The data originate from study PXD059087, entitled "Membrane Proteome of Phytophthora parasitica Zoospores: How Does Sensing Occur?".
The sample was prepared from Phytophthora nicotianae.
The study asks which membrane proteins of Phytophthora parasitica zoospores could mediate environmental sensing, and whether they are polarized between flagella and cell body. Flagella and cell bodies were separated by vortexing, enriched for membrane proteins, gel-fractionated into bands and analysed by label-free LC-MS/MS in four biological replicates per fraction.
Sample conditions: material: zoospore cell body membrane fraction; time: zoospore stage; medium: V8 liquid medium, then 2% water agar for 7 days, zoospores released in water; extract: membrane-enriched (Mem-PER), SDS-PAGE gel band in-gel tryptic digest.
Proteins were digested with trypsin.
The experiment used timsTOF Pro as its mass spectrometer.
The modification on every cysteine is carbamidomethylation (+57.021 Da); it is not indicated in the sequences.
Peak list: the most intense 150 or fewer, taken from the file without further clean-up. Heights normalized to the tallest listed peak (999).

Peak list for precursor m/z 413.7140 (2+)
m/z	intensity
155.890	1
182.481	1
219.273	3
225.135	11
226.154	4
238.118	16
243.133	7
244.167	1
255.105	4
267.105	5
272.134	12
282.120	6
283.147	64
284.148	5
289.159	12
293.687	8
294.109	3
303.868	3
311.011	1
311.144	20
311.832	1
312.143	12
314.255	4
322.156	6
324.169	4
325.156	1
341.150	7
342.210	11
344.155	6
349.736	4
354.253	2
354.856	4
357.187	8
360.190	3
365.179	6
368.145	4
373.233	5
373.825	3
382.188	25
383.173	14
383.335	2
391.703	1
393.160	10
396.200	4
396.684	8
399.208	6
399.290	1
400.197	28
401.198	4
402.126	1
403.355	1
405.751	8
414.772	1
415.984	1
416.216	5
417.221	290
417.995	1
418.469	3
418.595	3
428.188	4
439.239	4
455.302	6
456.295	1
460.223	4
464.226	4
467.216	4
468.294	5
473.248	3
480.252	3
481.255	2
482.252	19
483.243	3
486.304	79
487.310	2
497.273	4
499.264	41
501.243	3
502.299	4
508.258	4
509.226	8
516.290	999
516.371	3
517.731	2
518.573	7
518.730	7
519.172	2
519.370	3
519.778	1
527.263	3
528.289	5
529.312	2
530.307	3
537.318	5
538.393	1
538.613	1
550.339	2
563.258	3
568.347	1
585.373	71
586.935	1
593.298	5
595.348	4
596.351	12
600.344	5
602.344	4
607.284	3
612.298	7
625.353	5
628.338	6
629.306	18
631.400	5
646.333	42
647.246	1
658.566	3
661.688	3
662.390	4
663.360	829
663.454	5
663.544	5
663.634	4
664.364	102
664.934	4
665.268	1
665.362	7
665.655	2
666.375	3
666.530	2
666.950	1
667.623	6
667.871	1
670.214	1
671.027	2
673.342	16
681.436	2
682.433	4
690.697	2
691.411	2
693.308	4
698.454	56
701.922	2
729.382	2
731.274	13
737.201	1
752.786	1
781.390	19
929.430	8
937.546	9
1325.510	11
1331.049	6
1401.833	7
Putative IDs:
- YFVRNAG | strong
Modifications: none | Monoisotopic mass: 825.4133 Da | Bonds covered: 3 of 6 | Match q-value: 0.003 | Observed mass: 825.413 Da | Peptide ends: one end was not made by the enzyme
Annotation: 283.147 is a2, 284.148 is a2+i, 311.144 is b2, 399.208 is y4-H2O, 400.197 is y4-NH3, 401.198 is y4-NH3+i, 417.221 is y4, 499.264 is y5-NH3, 516.290 is y5, 646.333 is y6-NH3, 663.360 is y6